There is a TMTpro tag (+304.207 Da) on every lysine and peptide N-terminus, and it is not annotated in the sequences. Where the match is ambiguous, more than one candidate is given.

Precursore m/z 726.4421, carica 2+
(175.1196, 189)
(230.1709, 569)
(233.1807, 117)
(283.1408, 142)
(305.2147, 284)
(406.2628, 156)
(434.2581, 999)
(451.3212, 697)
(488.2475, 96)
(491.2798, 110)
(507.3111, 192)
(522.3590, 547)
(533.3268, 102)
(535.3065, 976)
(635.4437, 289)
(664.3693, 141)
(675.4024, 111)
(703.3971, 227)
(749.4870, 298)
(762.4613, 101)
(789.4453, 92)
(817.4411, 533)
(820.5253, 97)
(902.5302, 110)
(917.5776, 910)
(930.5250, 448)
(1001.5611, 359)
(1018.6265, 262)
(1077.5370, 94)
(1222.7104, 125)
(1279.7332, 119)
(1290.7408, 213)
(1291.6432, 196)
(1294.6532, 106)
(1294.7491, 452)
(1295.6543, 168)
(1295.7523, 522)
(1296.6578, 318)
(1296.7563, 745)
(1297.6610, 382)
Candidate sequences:
1. ETPANLAK, probability 0.99
Formula: C52[13C]14H112N12[15N]4O19
Calculated mass: 1450.8641 Da
Mass error: +3.8 ppm
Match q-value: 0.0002
From protein: Phenylalanine--tRNA ligase beta subunit (Farsb, Q9WUA2)
Location: 322-329
Annotation:
- internal PAN, 283.1408
- cleaved tag, 305.2147
- a1, 406.2628
- b1, 434.2581
- y1, 451.3212
- a2, 507.3111
- y2, 522.3590
- b2, 535.3065
- y3, 635.4437
- a4, 675.4024
- b4, 703.3971
- y4, 749.4870
- a5, 789.4453
- b5, 817.4411
- y5, 820.5253
- a6, 902.5302
- y6, 917.5776
- b6, 930.5250
- b7, 1001.5611
- y7, 1018.6265

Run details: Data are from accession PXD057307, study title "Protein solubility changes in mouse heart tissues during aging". Sample species: Mus musculus. Recorded for this sample: material: heart tissue; fraction: 31. Protein cleavage by trypsin. Instrument and fragmentation method: Q Exactive HF, HCD.